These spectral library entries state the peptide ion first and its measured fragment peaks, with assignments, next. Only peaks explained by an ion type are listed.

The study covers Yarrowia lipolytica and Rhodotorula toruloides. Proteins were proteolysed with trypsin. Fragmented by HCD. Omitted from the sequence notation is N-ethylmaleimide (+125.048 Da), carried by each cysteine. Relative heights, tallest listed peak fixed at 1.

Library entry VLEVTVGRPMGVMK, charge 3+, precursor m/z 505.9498
129.10,"0.02" "y(1)-H2O+"
130.09,"0.02" "y(1)-NH3+"
147.11,"0.05" "y(1)+"
173.13,"0.01" "int. VT-CO"
183.11,"0.01" "int. VT-H2O"
185.16,"0.30" "a(2)+"
201.12,"0.05" "int. VT"
213.16,"0.13" "b(2)+"
215.14,"0.02" "int. LE-CO"
229.12,"0.02" "int. EV"
243.13,"0.04" "int. LE"
278.15,"0.05" "y(2)+"
342.20,"0.04" "b(3)+"
438.23,"0.04" "y(8)++"
487.77,"0.05" "y(9)++"
538.29,"0.21" "y(10)++"
587.83,"0.28" "y(11)++"
643.34,"0.15" "y(12)-H2O++"
652.35,"1.00" "y(12)++"
662.34,"0.03" "y(6)+"
708.89,"0.36" "y(13)++"
875.46,"0.07" "y(8)+"
974.53,"0.04" "y(9)+"
1075.57,"0.09" "y(10)+"
1174.64,"0.01" "y(11)+"
Conf.: 99%

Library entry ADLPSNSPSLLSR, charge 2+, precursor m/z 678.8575
157.10,"0.04" "int. PS-CO"
159.08,"0.01" "a(2)+"
167.08,"0.01" "int. PS-H2O"
175.12,"0.02" "y(1)+"
185.09,"0.07" "int. PS"
187.07,"0.04" "b(2)+"
202.08,"0.01" "int. SN"
262.15,"0.05" "y(2)+"
281.12,"0.04" "int. PSN-H2O"
298.17,"0.01" "int. LPS"
299.13,"0.04" "int. PSN"
300.15,"0.04" "b(3)+"
375.23,"0.04" "y(3)+"
385.21,"0.01" "int. SPSL"
386.17,"0.07" "int. PSNS"
397.21,"0.01" "b(4)+"
428.73,"0.01" "y(8)-NH3++"
484.24,"0.01" "b(5)+"
488.32,"0.01" "y(4)+"
520.28,"0.11" "y(10)-H2O++"
520.77,"0.12" "y(10)-NH3++"
529.28,"1.00" "y(10)++"
575.35,"0.02" "y(5)+"
577.32,"0.02" "y(11)-NH3++"
585.83,"0.16" "y(11)++"
655.37,"0.02" "y(6)-NH3+"
669.85,"0.23" "prec-H2O++"
672.40,"0.37" "y(6)+"
685.31,"0.03" "b(7)+"
759.43,"0.19" "y(7)+"
873.48,"0.19" "y(8)+"
943.48,"0.03" "y(9)-NH3+"
960.51,"0.28" "y(9)+"
1039.55,"0.03" "y(10)-H2O+"
1040.54,"0.04" "y(10)-NH3+"
1057.56,"0.65" "y(10)+"
Conf.: 99%

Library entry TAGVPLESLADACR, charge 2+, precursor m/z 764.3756
145.10,"0.04" "a(2)+"
173.09,"0.08" "b(2)+"
175.12,"0.02" "y(1)+"
183.15,"0.04" "int. PL-CO"
211.14,"0.03" "int. PL"
228.13,"0.02" "int. AGV"
230.11,"0.30" "b(3)+"
301.19,"0.21" "a(4)+"
329.18,"0.08" "b(4)+"
340.18,"0.04" "int. PLE"
474.21,"0.04" "y(3)+"
600.29,"0.29" "y(10)++"
660.28,"0.03" "y(5)+"
860.39,"0.09" "y(7)+"
989.44,"0.11" "y(8)+"
1102.52,"0.05" "y(9)+"
1199.57,"1.00" "y(10)+"
1355.65,"0.04" "y(12)+"
Conf.: 99%

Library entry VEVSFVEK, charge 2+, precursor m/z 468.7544
120.08,"0.03" "F immonium"
129.10,"0.02" "y(1)-H2O+"
130.09,"0.02" "y(1)-NH3+"
147.11,"0.04" "y(1)+"
201.12,"0.57" "a(2)+"
207.11,"0.03" "int. SF-CO"
229.12,"0.54" "b(2)+"
235.11,"0.03" "int. SF"
258.14,"0.05" "y(2)-H2O+"
276.15,"0.10" "y(2)+"
316.16,"0.05" "int. VSF-H2O"
328.19,"0.02" "b(3)+"
334.18,"0.06" "int. VSF"
354.70,"0.01" "y(6)++"
375.22,"0.08" "y(3)+"
397.21,"0.01" "b(4)-H2O+"
433.24,"0.03" "int. VSFV"
463.22,"0.05" "int. EVSF"
522.29,"0.07" "y(4)+"
534.29,"0.01" "a(5)+"
544.27,"0.02" "b(5)-H2O+"
562.29,"0.03" "b(5)+"
609.32,"0.32" "y(5)+"
690.38,"0.03" "y(6)-H2O+"
708.39,"1.00" "y(6)+"
819.42,"0.09" "y(7)-H2O+"
837.43,"0.46" "y(7)+"
Conf.: 99%

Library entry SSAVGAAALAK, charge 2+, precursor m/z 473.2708
129.07,"0.06" "int. GA"
129.10,"0.02" "y(1)-H2O+"
130.09,"0.01" "y(1)-NH3+"
131.08,"0.01" "int. SA-CO"
143.12,"0.12" "int. AV-CO"
147.08,"0.12" "a(2)+"
147.11,"0.03" "y(1)+"
157.06,"0.14" "b(2)-H2O+"
159.08,"0.02" "int. SA"
171.11,"0.04" "int. AV"
175.07,"0.12" "b(2)+"
200.10,"0.02" "int. GAA"
200.14,"0.02" "y(2)-H2O+"
218.15,"0.07" "y(2)+"
228.10,"0.53" "b(3)-H2O+"
228.14,"0.01" "int. AVG"
246.11,"0.20" "b(3)+"
256.17,"0.01" "int. AAL"
258.15,"0.01" "int. SAV"
271.14,"0.06" "int. GAAA"
299.17,"0.02" "int. AVGA"
317.18,"0.09" "a(4)+"
327.17,"0.01" "b(4)-H2O+"
331.23,"0.05" "y(3)+"
345.18,"0.05" "b(4)+"
350.72,"0.04" "y(8)++"
402.27,"0.04" "y(4)+"
464.27,"0.03" "prec-H2O++"
544.35,"0.09" "y(6)+"
601.37,"1.00" "y(7)+"
700.44,"0.37" "y(8)+"
771.47,"0.26" "y(9)+"
858.51,"0.02" "y(10)+"
Conf.: 99%

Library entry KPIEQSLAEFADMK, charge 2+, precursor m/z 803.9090
120.08,"0.15" "F immonium"
129.10,"0.28" "y(1)-H2O+"
130.09,"0.10" "y(1)-NH3+"
147.11,"0.34" "y(1)+"
183.15,"0.13" "int. PI-CO"
211.14,"0.04" "int. PI"
226.15,"0.14" "b(2)+"
278.15,"0.70" "y(2)+"
321.23,"0.18" "b(3)-H2O+"
334.14,"0.06" "int. FAD"
339.24,"0.16" "b(3)+"
340.19,"0.06" "int. PIE"
393.18,"0.20" "y(3)+"
464.22,"0.12" "y(4)+"
596.34,"0.07" "b(5)+"
611.28,"0.17" "y(5)+"
683.37,"0.06" "b(6)+"
731.35,"0.07" "y(13)-NH3++"
739.86,"0.56" "y(13)++"
794.90,"1.00" "prec-H2O++"
796.46,"0.14" "b(7)+"
811.36,"0.17" "y(7)+"
867.49,"0.15" "b(8)+"
924.45,"0.12" "y(8)+"
996.53,"0.25" "b(9)+"
1011.48,"0.23" "y(9)+"
1122.51,"0.09" "y(10)-NH3+"
1139.54,"0.21" "y(10)+"
1143.60,"0.11" "b(10)+"
1214.63,"0.12" "b(11)+"
1268.58,"0.39" "y(11)+"
1311.64,"0.05" "b(12)-H2O+"
1312.64,"0.07" "b(12)-NH3+"
1329.66,"0.72" "b(12)+"
1381.66,"0.30" "y(12)+"
1460.70,"0.29" "b(13)+"
1478.71,"0.34" "y(13)+"
Conf.: 99%